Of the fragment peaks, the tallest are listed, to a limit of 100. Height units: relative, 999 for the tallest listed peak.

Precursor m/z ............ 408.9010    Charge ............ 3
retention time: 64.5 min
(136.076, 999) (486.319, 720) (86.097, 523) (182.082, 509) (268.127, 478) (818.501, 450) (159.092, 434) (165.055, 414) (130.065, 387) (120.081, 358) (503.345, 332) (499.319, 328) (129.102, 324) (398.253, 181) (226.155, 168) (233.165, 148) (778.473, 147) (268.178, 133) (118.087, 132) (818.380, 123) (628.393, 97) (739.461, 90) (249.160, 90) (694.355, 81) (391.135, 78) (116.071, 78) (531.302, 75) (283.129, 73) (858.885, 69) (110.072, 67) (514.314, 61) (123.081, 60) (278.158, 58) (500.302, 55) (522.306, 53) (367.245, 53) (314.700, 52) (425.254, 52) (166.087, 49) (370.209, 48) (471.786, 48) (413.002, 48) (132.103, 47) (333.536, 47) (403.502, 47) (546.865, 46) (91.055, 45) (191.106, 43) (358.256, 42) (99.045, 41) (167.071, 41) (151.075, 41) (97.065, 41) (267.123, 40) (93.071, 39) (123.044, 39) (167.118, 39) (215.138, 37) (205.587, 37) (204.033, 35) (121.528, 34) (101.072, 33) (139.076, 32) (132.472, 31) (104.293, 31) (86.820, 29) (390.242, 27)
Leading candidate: KRVFPKWTY
Assignment confidence: 0.99
Alternative assignments: none
PTMs: none
Molecular formula: C61H89N15O12
Error: -0.3 ppm
Cleavages seen: 4 of 8
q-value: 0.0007
Protein match: Pre-rRNA-processing protein TSR1 homolog (TSR1, Q2NL82)
Position in protein: 771-779
Species: Homo sapiens
Measured neutral mass: 1223.681 Da
Order not fixed by the main ion series: K1-F4, K6-W7
Marked peaks: 182.082 (y1), 283.129 (y2), 694.355 (y5), 628.393 (b5), 314.700 (b5^2), 471.786 (b7^2), 522.306 (b8^2), 268.178 (b2-17), 367.245 (b3-17), 514.314 (b4-17), 739.461 (b6-17), 120.081 (imm. F), 136.076 (imm. Y), 159.092 (imm. W)

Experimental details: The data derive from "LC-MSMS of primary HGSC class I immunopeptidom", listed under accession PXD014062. The sample was obtained from Homo sapiens. Tumor homogenized in CHAPS lysis buffer; MHC class I peptides immunoprecipitated with W6/32 antibody beads, dried; nano-LC C18 56-min gradient on Q Exactive HF, data-dependent top-20 MS/MS. The sample: material: ovarian tumor tissue; clinical group: high-grade serous ovarian carcinoma; extract: MHC class I immunoprecipitated peptides (W6/32). Peptides analyzed as is, no protease digest. The data come from Q Exactive HF.